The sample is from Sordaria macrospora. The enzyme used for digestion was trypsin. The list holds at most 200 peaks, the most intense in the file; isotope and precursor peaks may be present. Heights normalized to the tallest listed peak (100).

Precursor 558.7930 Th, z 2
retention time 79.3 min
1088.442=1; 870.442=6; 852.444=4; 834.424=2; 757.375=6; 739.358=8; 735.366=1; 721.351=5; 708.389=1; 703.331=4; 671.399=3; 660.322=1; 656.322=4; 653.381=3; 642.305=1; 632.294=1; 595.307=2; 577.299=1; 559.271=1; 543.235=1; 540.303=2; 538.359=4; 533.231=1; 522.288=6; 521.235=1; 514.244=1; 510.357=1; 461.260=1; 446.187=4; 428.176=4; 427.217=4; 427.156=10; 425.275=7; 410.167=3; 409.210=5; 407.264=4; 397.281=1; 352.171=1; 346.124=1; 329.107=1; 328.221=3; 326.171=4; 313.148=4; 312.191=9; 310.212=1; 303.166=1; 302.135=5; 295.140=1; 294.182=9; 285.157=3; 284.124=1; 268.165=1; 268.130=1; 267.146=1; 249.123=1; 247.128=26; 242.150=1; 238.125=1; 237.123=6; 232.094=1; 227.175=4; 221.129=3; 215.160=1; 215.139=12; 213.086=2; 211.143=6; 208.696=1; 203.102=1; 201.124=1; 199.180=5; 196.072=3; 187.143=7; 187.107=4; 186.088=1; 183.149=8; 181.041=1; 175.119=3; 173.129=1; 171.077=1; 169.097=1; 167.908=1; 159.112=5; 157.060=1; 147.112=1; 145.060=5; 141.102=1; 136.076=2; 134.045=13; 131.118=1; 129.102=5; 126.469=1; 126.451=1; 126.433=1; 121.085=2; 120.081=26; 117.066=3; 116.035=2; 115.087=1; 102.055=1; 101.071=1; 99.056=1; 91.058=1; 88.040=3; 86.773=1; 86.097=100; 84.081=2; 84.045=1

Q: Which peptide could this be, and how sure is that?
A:
  GSSVDPITLLD, probability 0.99

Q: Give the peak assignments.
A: 134.045 is y1 | 247.128 is y2 | 461.260 is y4 | 671.399 is y6 | 145.060 is b2 | 232.094 is b3 | 446.187 is b5 | 543.235 is b6 | 656.322 is b7 | 757.375 is b8 | 870.442 is b9 | 116.035 is y1-H2O | 653.381 is y6-H2O | 313.148 is b4-H2O | 428.176 is b5-H2O | 739.358 is b8-H2O | 852.444 is b9-H2O | 117.066 is a2 | 159.112 is int SV-CO | 169.097 is int SV-H2O | 183.149 is int PI-CO | 187.107 is int SV | 187.143 is int IT-CO | 199.180 is int LL-CO | 211.143 is int PI | 213.086 is int DP | 215.139 is int IT | 227.175 is int LL | 284.124 is int SVD-H2O | 294.182 is int PIT-H2O | 302.135 is int SVD | 310.212 is int ITL-H2O | 312.191 is int PIT | 326.171 is int DPI | 328.221 is int ITL | 425.275 is int PITL | 427.217 is int DPIT | 538.359 is int PITLL | 86.097 is Imm-L/I | 88.040 is Imm-D

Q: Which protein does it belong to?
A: 5-methyltetrahydropteroyltriglutamate--homocysteine S-methyltransferase (SMACR_05345, A0A8S8ZWH3), residues 175 to 185.

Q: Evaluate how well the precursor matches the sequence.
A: +0.4 ppm, based on a calculated m/z of 558.7928.

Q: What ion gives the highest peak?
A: The peak at m/z 86.097 comes from Imm-L/I, that is, the immonium ion of leucine or isoleucine.